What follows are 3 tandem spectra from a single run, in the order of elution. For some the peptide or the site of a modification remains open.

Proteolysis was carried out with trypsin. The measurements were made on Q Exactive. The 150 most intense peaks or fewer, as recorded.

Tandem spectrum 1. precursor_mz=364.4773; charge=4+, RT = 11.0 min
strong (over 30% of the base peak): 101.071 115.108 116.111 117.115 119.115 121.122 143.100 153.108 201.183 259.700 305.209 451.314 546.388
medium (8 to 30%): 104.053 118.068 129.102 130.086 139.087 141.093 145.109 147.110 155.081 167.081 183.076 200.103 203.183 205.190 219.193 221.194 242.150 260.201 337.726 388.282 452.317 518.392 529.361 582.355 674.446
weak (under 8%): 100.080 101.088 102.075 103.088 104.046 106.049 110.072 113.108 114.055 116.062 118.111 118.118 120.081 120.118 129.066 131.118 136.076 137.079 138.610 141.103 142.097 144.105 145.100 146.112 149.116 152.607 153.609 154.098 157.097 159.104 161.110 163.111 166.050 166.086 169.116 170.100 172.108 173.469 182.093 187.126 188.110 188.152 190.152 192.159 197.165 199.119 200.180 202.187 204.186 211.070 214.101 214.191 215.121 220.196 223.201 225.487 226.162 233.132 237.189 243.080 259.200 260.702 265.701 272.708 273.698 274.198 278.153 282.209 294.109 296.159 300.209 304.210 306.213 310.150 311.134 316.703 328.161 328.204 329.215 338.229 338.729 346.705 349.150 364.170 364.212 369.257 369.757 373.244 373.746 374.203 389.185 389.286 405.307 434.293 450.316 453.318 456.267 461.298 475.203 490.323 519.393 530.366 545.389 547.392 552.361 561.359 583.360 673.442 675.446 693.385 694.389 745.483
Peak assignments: y1 +K[+304.2054] at 451.314, y1^2 at 226.162, y2 +M at 582.355, b2 +K[+304.2054]L at 546.388, b2^2 at 273.698, b3 +Q at 674.446, b3^2 at 337.726, b4 +A at 745.483, b4^2 at 373.244, y1-NH3 at 434.293, y3-NH3 at 693.385, b2-NH3 at 529.361, b3-NH3^2 at 329.215, a1 at 405.307, a2 at 518.392, internal QAQ at 328.161, imm Q at 101.071, imm M at 104.053, intact tag at 305.209, reporter at 113.108, reporter at 115.108, reporter at 116.111, reporter at 117.115, reporter at 118.111, reporter at 118.118, reporter at 119.115, reporter at 120.118, reporter at 121.122, imm Q iso1 at 102.075, b2^2 iso1 at 274.198, intact tag iso1 at 306.213, b3^2 iso1 at 338.229, b3^2 iso2 at 338.729, b4^2 iso1 at 373.746, y1 iso1 at 452.317, y1 iso2 at 453.318, a2 iso1 at 519.393, b2-NH3 iso1 at 530.366, b2 iso1 at 547.392, y2 iso1 at 583.360, b3 iso1 at 675.446, y3-NH3 iso1 at 694.389
Likeliest peptide: K[+304.2054]LQAQMK[+304.2054]
Probability: 0.55

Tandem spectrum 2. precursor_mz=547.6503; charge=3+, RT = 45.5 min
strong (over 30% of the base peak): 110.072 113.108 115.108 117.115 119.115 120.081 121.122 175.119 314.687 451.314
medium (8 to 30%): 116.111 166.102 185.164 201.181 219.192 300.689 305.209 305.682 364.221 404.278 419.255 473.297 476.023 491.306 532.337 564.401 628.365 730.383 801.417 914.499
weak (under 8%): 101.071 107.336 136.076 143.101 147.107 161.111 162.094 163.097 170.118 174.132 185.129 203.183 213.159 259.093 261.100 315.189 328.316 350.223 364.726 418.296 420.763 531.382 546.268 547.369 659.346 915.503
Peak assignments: y1 +R at 175.119, y6 at 659.346, y7 +A at 730.383, y8 +A at 801.417, y9 +L at 914.499, b1 +[+304.2054]-V at 404.278, b2 +S at 491.306, b3 +H at 628.365, b3^2 at 314.687, b4^2 +V at 364.221, b5^2 +L at 420.763, b2-H2O at 473.297, b3-H2O^2 at 305.682, internal LA at 185.129, internal VL-CO at 185.164, internal VL at 213.159, imm Q at 101.071, imm H at 110.072, intact tag at 305.209, reporter at 113.108, reporter at 115.108, reporter at 116.111, reporter at 117.115, reporter at 119.115, reporter at 121.122, b3^2 iso1 at 315.189, b4^2 iso1 at 364.726, y9 iso1 at 915.503
Likeliest peptide: [+304.2054]-VSHVLAALQAGN[+0.9840]R
Probability: 0.95
Not ruled out: [+304.2054]-VSHVLAALQ[+0.9840]AGNR (prob. 0.05)

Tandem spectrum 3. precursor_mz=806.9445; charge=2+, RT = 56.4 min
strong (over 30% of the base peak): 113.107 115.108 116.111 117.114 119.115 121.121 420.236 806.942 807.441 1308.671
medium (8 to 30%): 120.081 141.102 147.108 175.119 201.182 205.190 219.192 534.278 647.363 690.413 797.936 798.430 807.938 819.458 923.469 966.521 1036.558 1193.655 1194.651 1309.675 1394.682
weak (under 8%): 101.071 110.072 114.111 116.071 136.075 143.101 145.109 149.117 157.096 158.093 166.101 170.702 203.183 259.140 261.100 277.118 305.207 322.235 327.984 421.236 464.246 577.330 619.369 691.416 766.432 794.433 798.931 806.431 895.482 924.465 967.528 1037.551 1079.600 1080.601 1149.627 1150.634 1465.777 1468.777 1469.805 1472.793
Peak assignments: none
Likeliest peptide: unidentified